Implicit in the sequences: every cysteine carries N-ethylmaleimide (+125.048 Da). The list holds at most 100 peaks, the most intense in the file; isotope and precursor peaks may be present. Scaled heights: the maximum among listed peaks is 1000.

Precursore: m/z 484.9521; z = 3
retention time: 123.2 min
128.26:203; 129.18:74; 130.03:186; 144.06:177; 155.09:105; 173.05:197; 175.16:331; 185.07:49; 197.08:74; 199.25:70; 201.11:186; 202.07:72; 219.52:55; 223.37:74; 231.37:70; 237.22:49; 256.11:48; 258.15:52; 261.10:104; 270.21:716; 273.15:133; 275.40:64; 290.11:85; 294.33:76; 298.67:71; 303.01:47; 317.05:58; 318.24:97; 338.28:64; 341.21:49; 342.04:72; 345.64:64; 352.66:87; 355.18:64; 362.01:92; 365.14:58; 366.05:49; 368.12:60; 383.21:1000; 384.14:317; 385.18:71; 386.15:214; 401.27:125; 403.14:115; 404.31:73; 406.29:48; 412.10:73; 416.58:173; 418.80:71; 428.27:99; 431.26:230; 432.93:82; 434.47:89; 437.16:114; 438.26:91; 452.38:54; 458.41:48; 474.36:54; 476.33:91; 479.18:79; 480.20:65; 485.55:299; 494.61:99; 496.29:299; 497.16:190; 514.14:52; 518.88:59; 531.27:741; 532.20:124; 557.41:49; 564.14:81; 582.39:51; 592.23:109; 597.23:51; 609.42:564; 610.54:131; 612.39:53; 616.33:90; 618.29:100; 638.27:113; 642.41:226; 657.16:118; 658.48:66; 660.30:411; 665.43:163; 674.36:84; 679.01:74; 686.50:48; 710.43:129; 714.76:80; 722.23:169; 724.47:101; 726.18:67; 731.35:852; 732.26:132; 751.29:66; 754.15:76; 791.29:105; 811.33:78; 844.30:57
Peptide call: (ac)-LNIIIIAEGAIDR
How sure: 90%
Monoisotopic mass: 1451.8348 Da; Precursor error: -0.2 ppm; Order taken from the database: L1-N2, G9-A10
Explained peaks:
y(1): 175.16
b(2): 270.21
y(2)-NH3: 273.15
y(2): 290.11
a(3): 355.18
b(6)(2+): 362.01
b(3): 383.21
b(3) isotope: 384.14
y(3)-NH3: 386.15
y(3): 403.14
b(4): 496.29
y(5): 531.27
y(5) isotope: 532.20
b(5): 609.42
b(5) isotope: 610.54
y(6): 660.30
y(7): 731.35
y(7) isotope: 732.26

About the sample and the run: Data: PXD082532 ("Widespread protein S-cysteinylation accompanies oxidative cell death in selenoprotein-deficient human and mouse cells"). The study covers Homo sapiens and Mus musculus. Digestion protease: trypsin. Mass spectrometer: Orbitrap Fusion Lumos. Fragmentation method: HCD. Fragment m/z values are accurate only to about 0.5.